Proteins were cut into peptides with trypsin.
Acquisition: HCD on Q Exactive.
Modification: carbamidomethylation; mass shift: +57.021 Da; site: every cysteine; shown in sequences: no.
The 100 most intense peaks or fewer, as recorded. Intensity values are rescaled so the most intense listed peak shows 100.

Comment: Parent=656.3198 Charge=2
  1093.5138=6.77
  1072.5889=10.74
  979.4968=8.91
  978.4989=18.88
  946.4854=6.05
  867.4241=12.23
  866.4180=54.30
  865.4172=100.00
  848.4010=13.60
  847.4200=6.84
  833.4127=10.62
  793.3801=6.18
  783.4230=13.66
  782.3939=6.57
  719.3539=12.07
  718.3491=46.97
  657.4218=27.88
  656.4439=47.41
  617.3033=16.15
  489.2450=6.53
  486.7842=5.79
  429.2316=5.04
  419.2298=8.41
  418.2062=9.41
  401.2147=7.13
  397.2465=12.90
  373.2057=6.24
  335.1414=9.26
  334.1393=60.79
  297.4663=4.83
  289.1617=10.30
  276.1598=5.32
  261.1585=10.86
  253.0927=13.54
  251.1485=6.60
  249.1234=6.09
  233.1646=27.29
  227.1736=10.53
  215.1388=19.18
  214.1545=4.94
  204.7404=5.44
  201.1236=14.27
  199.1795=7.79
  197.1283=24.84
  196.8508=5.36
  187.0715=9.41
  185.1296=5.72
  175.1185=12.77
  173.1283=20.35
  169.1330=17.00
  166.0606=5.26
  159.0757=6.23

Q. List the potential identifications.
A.
1. ADFIFTQAENR (0.99)

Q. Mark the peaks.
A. a2 = 159.0757 | y1 = 175.1185 | b2 = 187.0715 | int(FI-CO) = 233.1646 | int(FT) = 249.1234 | int(FI) = 261.1585 | y2 = 289.1617 | b3 = 334.1393 | b3 13C = 335.1414 | y3 = 418.2062 | y4 = 489.2450 | y5 = 617.3033 | y6 = 718.3491 | y6 13C = 719.3539 | y7-NH3 = 848.4010 | y7 = 865.4172 | y7 13C = 866.4180 | y7 13C2 = 867.4241 | y8 = 978.4989 | y8 13C = 979.4968

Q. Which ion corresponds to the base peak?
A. The ion y7 gives the peak at m/z 865.4172; it corresponds to the last 7 residues (FTQAENR), charge 1+.